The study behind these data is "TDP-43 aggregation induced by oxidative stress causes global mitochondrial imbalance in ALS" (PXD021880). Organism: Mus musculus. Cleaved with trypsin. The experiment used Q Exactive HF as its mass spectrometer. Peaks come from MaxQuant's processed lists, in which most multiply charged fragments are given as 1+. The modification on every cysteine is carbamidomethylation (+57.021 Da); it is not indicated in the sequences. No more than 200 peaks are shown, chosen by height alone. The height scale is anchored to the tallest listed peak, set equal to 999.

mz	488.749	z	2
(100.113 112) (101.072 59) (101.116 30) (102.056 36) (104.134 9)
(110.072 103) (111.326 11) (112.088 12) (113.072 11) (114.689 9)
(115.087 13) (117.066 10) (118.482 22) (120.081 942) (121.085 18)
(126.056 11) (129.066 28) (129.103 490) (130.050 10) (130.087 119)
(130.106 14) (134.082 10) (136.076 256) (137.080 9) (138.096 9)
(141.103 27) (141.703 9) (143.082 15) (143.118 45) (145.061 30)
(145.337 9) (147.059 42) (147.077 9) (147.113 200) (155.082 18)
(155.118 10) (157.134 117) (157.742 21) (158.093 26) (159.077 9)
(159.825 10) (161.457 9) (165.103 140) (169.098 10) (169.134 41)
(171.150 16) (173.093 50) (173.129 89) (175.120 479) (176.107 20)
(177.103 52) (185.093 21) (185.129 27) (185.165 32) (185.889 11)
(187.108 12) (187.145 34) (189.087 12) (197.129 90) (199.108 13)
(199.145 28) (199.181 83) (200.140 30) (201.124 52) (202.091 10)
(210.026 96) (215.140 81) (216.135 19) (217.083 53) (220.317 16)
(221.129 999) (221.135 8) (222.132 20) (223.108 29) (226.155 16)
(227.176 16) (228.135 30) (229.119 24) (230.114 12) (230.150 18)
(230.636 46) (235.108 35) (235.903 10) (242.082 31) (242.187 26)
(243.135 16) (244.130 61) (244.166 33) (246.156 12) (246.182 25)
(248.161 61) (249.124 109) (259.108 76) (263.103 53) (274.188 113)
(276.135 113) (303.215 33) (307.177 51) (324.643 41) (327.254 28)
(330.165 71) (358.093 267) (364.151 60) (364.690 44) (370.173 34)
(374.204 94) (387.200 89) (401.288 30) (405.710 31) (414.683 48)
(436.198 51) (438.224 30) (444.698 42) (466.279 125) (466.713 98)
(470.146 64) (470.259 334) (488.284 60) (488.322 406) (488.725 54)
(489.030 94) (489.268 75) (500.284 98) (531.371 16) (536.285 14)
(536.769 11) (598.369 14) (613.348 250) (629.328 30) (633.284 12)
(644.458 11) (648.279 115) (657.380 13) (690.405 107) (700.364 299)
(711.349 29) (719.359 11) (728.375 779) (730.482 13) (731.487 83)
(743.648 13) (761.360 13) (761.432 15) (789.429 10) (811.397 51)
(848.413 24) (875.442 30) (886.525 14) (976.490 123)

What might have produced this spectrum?
  TFDFYKR (99%)

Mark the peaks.
112.088: immonium R-NH3, 120.081: immonium F, 121.085: immonium F iso1, 136.076: immonium Y, 137.080: immonium Y iso1, 158.093: y1-NH3, 175.120: y1, 221.129: a2, 222.132: a2 iso1, 235.108: internal FD-CO, 249.124: b2, 263.103: internal FD, 303.215: y2, 307.177: y4^2+, 364.151: b3, 364.690: y5^2+, 438.224: y6^2+, 466.279: y3, 613.348: y4, 711.349: y5-NH3, 728.375: y5, 875.442: y6, 976.490: parent

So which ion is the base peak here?
The ion a2 gives the peak at m/z 221.129; it corresponds to the first 2 residues (TF), charge 1+, minus CO.

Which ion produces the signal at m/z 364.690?
For m/z 364.690, the assignment is y5^2+: the last 5 residues (DFYKR), charge 2+.

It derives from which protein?
Large ribosomal subunit protein mL38 (Mrpl38, Q8K2M0), residues 300 to 306.